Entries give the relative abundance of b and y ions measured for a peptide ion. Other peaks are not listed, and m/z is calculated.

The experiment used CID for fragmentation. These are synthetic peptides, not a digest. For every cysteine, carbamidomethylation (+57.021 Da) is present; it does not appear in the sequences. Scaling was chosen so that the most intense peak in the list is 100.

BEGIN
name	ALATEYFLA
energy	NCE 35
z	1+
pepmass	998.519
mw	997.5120
486.256 | 2 "b5"
513.271 | 2 "y4"
642.313 | 3 "y5"
649.319 | 10 "b6"
743.361 | 2 "y6"
796.388 | 55 "b7"
814.398 | 2 "y7"
909.472 | 100 "b8"
927.482 | 1 "y8"
END

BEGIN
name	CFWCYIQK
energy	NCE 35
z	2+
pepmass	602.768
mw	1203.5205
275.171 | 6 "y2"
308.106 | 23 "b2"
388.255 | 6 "y3"
449.218 | 6 "y6++"
494.186 | 20 "b3"
522.752 | 2 "y7++"
551.319 | 17 "y4"
654.216 | 5 "b4"
711.349 | 48 "y5"
817.280 | 6 "b5"
897.429 | 100 "y6"
930.364 | 13 "b6"
1044.497 | 3 "y7"
1058.422 | 12 "b7"
END

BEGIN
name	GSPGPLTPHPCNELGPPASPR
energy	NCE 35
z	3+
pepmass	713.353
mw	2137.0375
647.814 | 14 "y12++"
764.870 | 29 "y14++"
815.394 | 14 "y15++"
920.462 | 100 "y17++"
948.973 | 57 "y18++"
997.499 | 29 "y19++"
END

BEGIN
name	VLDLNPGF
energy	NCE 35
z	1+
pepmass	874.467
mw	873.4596
320.160 | 18 "y3"
328.187 | 8 "b3"
434.203 | 14 "y4"
441.271 | 7 "b4"
547.287 | 1 "y5"
555.314 | 100 "b5"
652.366 | 5 "b6"
662.314 | 3 "y6"
709.388 | 28 "b7"
END

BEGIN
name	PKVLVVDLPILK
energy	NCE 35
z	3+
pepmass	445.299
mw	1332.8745
130.602 | 1 "y2++"
147.113 | 3 "y1"
187.144 | 1 "y3++"
226.155 | 2 "b2"
235.670 | 9 "y4++"
260.197 | 4 "y2"
269.192 | 16 "b5++"
292.213 | 5 "y5++"
318.726 | 24 "b6++"
325.223 | 3 "b3"
349.726 | 4 "y6++"
373.281 | 3 "y3"
376.239 | 26 "b7++"
399.260 | 33 "y7++"
432.781 | 7 "b8++"
438.307 | 5 "b4"
470.334 | 70 "y4"
537.376 | 61 "b5"
554.871 | 3 "y10++"
583.418 | 28 "y5"
594.392 | 6 "b11++"
618.918 | 2 "y11++"
636.444 | 8 "b6"
698.445 | 100 "y6"
751.471 | 6 "b7"
797.513 | 20 "y7"
864.555 | 3 "b8"
END

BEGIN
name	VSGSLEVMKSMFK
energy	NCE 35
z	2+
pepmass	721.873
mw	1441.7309
244.129 | 6 "b3"
294.181 | 13 "y2"
331.161 | 6 "b4"
386.198 | 3 "y6++"
425.222 | 13 "y3"
435.732 | 6 "y7++"
444.245 | 10 "b5"
466.250 | 3 "b9++"
500.254 | 23 "y8++"
509.766 | 6 "b10++"
512.254 | 48 "y4"
556.796 | 23 "y9++"
573.288 | 23 "b6"
575.286 | 13 "b11++"
600.312 | 19 "y10++"
628.823 | 58 "y11++"
640.349 | 45 "y5"
648.820 | 16 "b12++"
672.356 | 100 "b7"
771.389 | 58 "y6"
803.397 | 13 "b8"
870.458 | 52 "y7"
931.492 | 13 "b9"
999.500 | 58 "y8"
1018.524 | 10 "b10"
1112.584 | 19 "y9"
1149.564 | 13 "b11"
1199.616 | 13 "y10"
1256.638 | 13 "y11"
1296.633 | 52 "b12"
1343.670 | 3 "y12"
END

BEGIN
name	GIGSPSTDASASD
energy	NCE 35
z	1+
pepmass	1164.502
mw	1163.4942
565.210 | 1 "y6"
600.299 | 3 "b7"
666.258 | 6 "y7"
715.326 | 13 "b8"
753.290 | 3 "y8"
786.363 | 15 "b9"
850.342 | 100 "y9"
873.395 | 13 "b10"
937.375 | 13 "y10"
944.432 | 28 "b11"
994.396 | 39 "y11"
1031.464 | 25 "b12"
1107.480 | 1 "y12"
END

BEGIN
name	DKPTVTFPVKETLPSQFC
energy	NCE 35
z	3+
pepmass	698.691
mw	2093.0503
326.117 | 6 "y2"
541.298 | 2 "b5"
621.840 | 2 "b11++"
638.260 | 41 "y5"
642.346 | 1 "b6"
653.329 | 3 "y11++"
672.364 | 5 "b12++"
728.906 | 100 "b13++"
751.344 | 5 "y6"
777.432 | 2 "b14++"
789.414 | 6 "b7"
820.948 | 2 "b15++"
884.978 | 20 "b16++"
925.971 | 2 "y16++"
958.512 | 19 "b17++"
981.435 | 2 "y8"
985.535 | 2 "b9"
END

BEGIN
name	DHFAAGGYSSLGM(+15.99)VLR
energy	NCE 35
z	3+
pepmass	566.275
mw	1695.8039
175.119 | 6 "y1"
288.203 | 10 "y2"
296.168 | 2 "y5++"
352.710 | 5 "y6++"
387.271 | 5 "y3"
396.226 | 10 "y7++"
410.175 | 5 "b8++"
439.742 | 8 "y8++"
453.691 | 10 "b9++"
497.207 | 8 "b10++"
521.273 | 2 "y9++"
534.307 | 9 "y4"
542.236 | 2 "b5"
549.784 | 1 "y10++"
553.749 | 73 "b11++"
582.259 | 6 "b12++"
591.328 | 100 "y5"
656.279 | 9 "b7"
704.412 | 13 "y6"
705.311 | 28 "b14++"
722.866 | 1 "y14++"
761.853 | 52 "b15++"
791.444 | 8 "y7"
819.342 | 7 "b8"
878.476 | 3 "y8"
906.374 | 4 "b9"
993.406 | 5 "b10"
END

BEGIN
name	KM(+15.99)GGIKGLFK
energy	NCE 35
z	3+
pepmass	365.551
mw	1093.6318
147.113 | 8 "y1"
294.181 | 8 "y2"
296.694 | 8 "y5++"
333.159 | 4 "b3"
344.694 | 100 "b7++"
390.181 | 8 "b4"
410.258 | 8 "y8++"
464.287 | 58 "y4"
474.770 | 38 "b9++"
483.776 | 42 "y9++"
503.265 | 21 "b5"
END